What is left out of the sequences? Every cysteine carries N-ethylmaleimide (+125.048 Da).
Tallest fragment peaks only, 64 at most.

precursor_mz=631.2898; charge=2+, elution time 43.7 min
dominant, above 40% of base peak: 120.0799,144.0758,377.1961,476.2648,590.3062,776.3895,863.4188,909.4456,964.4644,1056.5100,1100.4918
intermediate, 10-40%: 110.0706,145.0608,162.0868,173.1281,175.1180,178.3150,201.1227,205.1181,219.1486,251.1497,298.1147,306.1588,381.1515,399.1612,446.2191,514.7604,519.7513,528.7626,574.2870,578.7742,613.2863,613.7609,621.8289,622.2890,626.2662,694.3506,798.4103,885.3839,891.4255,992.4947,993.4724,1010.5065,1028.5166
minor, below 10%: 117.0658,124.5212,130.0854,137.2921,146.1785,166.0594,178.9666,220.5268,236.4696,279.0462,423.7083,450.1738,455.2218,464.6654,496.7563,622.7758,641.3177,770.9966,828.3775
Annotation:
imm(H)	110.0706
a2	117.0658
b2	145.0608
y1	175.1180
b3	298.1147
y2	306.1588
y3	377.1961
b4-H2O	381.1515
b4	399.1612
y4	476.2648
y10-H2O²⁺	578.7742
y5	590.3062
parent-H2O²⁺	622.2890
parent-NH3²⁺	622.7758
y6	776.3895
y7	863.4188
b8	885.3839
y8	964.4644
y9-NH3	1100.4918
Proposed peptide: SGH(+15.99)TSWNVAMR (confidence 90%)
Chemical formula: C52H80N18O17S
Calculated monoisotopic mass: 1260.5670 Da
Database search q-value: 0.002

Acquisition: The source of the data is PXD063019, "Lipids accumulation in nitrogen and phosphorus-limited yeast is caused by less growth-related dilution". Species listed for the study: Yarrowia lipolytica and Rhodotorula toruloides. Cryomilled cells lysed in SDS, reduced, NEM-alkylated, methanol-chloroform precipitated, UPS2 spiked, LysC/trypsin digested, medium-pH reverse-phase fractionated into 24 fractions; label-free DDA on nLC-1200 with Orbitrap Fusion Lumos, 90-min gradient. Conditions of this sample: strain: IFO0880; material: cells; method: label-free data-dependent acquisition, Orbitrap Fusion Lumos. Protease: trypsin. Peptides were fragmented with HCD.